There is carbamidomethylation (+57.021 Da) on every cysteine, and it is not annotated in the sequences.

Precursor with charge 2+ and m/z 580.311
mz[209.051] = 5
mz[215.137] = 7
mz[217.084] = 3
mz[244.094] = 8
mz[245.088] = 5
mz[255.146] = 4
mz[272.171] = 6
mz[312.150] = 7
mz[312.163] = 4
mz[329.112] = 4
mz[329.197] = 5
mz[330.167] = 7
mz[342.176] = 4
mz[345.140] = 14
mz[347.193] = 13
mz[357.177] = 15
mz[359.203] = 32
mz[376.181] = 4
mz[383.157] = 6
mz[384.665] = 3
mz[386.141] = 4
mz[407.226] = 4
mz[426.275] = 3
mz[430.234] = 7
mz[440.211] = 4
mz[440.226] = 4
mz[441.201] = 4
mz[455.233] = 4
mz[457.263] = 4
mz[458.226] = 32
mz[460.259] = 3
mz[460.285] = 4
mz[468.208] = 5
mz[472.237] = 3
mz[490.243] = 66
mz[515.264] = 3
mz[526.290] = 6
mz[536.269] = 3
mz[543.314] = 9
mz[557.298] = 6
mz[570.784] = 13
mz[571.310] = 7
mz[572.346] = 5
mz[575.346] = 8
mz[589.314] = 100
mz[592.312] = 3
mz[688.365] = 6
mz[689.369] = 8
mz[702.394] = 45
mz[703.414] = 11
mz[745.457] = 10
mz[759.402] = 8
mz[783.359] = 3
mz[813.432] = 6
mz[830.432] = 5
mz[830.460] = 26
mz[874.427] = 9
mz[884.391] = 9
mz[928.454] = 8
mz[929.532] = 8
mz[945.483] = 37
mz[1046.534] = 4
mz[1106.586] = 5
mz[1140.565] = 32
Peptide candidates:
1. LTDQIVMSPR	99%
Theoretical neutral mass: 1158.6067 Da
Share of listed intensity explained: 65%
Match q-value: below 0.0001
Source protein: D-alanyl-D-alanine serine-type carboxypeptidase CrbA (crbA, A0A0H3C8K5)
Position in protein: 110-119
Precursor neutral mass: 1158.607 Da
Stretches of unproven order: P9-R10
Peak annotations: 215.137 b2; 217.084 internal TD; 244.094 internal DQ; 255.146 y2-NH3; 272.171 y2; 312.150 b3-H2O; 330.167 b3; 342.176 y3-NH3; 345.140 internal TDQ; 357.177 internal DQI; 359.203 y3; 440.211 b4-H2O; 441.201 b4-NH3; 458.226 b4; 472.237 y4-H2O; 490.243 y4; 515.264 y9-NH3^2+; 543.314 a5; 571.310 b5; 589.314 y5; 702.394 y6; 813.432 y7-NH3; 830.460 y7; 928.454 y8-NH3; 945.483 y8; 1046.534 y9

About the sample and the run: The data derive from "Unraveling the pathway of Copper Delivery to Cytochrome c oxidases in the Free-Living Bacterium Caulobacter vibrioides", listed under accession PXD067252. Sample species: Caulobacter vibrioides NA1000. Experimental condition: strain: NA1000; material: whole cells. Digestion of the proteins employed trypsin. Mass spectrometer used: timsTOF Pro.